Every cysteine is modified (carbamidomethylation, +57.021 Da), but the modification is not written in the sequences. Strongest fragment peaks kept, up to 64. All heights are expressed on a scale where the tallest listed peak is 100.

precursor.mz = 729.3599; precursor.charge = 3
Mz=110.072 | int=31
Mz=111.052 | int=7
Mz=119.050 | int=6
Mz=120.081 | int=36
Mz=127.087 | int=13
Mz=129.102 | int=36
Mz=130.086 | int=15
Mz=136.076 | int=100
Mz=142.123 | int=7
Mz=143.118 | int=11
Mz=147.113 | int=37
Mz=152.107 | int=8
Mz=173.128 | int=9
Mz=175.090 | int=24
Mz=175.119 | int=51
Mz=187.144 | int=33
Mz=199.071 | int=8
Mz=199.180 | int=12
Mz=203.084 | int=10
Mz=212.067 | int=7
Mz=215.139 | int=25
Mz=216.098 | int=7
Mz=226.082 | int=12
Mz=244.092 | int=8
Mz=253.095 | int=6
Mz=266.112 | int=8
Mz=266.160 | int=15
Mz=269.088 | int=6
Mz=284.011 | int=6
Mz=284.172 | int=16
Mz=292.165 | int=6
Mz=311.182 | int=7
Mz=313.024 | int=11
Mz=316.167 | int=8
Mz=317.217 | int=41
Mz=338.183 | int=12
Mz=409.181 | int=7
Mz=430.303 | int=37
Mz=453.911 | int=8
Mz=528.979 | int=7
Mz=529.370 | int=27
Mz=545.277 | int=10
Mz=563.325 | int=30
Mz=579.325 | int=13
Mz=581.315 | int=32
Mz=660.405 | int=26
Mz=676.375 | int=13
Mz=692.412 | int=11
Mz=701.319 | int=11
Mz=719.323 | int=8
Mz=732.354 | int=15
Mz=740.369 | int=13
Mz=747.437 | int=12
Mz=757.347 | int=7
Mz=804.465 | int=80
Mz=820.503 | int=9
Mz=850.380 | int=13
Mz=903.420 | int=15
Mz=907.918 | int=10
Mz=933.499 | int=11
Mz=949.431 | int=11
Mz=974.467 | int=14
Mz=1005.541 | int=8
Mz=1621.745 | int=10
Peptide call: LTGSYNTMVGNNEGSMVLGLK via the M+1 peak
Probability correct: 90%
Modifications: none
Theoretical neutral mass: 2184.0555 Da
Bond coverage: 9 of 20
Protein: Sorting and assembly machinery component 50 homolog (SAMM50, Q9Y512)
Protein's organism: Homo sapiens
Measured neutral mass: 2185.058 Da (M+1 peak)
Interpreted peaks: 147.11 y1 +K, 317.22 y3 +GL, 430.30 y4 +L, 529.37 y5 +V, 660.41 y6 +M, 747.44 y7 +S, 804.47 y8 +G, 933.50 y9 +E, 215.14 b2 +LT, 129.10 y1-H2O, 130.09 y1-NH3, 850.38 b8-H2O, 187.14 a2, 216.10 internal-NT, 226.08 internal-NE-H2O, 244.09 internal-NE, 136.08 immonium Y

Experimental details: Sample source (organism): Homo sapiens. Digestion protease: trypsin. How were the ions fragmented? By HCD.